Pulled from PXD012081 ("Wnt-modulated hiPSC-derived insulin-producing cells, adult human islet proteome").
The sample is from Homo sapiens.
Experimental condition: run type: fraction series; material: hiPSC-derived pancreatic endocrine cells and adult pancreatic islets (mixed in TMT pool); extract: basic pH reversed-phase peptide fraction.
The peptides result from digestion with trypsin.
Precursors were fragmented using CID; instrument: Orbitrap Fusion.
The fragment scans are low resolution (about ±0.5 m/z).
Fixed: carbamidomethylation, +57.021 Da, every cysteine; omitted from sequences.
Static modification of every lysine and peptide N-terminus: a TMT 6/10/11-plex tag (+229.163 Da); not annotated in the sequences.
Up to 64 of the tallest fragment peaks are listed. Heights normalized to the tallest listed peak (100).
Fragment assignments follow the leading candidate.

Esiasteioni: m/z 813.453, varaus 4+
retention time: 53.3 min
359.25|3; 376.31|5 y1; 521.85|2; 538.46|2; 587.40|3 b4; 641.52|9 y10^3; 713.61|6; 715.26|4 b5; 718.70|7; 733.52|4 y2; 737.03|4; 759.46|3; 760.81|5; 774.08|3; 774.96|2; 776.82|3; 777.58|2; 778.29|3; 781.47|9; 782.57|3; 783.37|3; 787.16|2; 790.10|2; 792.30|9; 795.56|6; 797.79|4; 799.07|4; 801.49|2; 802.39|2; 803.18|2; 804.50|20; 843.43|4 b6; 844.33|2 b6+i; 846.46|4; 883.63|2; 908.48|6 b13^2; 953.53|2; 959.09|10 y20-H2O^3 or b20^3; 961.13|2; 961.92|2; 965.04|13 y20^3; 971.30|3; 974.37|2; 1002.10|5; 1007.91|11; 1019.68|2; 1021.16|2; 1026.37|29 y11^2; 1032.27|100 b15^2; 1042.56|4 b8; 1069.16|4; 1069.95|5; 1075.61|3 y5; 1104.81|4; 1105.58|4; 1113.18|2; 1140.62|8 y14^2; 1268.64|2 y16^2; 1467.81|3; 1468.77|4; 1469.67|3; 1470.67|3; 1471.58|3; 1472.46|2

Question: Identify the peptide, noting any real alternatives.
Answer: EGGNQQQAASEKESCITQLKK
Confidence: 99%
Other possibilities: none

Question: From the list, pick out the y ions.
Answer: y1, y2, y5, y10, y11, y14, y16 and y20.

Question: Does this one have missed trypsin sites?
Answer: Total missed: 2 (after K12 and K20).

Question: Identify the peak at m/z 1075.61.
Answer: That peak, m/z 1075.61, is y5: the last 5 residues (TQLKK), charge 1+.